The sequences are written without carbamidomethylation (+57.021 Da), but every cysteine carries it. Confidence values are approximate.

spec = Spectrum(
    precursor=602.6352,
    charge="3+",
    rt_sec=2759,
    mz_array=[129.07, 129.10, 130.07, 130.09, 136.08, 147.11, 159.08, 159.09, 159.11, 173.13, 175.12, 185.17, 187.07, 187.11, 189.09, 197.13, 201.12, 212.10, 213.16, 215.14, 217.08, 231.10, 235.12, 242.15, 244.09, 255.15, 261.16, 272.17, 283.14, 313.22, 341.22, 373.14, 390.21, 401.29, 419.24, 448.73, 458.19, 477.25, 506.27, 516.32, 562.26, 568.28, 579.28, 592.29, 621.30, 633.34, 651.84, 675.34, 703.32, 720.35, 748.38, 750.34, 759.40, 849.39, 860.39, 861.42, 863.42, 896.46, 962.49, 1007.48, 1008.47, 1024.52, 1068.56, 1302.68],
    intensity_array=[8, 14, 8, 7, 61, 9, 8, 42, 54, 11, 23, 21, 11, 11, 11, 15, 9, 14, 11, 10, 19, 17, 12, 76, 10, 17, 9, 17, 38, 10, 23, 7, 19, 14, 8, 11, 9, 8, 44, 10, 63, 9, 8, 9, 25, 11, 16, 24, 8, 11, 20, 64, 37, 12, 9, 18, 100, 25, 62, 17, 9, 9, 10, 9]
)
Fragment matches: 175.12 -> y1 | 401.29 -> y3 | 516.32 -> y4 | 759.40 -> y7 | 896.46 -> y8 | 448.73 -> y8++ | 1024.52 -> y9 | 633.34 -> y11++ | 748.38 -> y13++ | 568.28 -> y10-NH3++ | 579.28 -> b10-H2O++ | 283.14 -> a2 | 244.09 -> GAD internal | 136.08 -> Imm-Y
Candidate sequences:
* FYTELQQHGADDLLR, probability 99%
Modified residues: none
Chemical formula: C80H120N22O26
Calculated monoisotopic mass: 1804.8744 Da
Neutral mass: 1804.884 Da

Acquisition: The proteins had been digested by trypsin. The fragmentation method was HCD.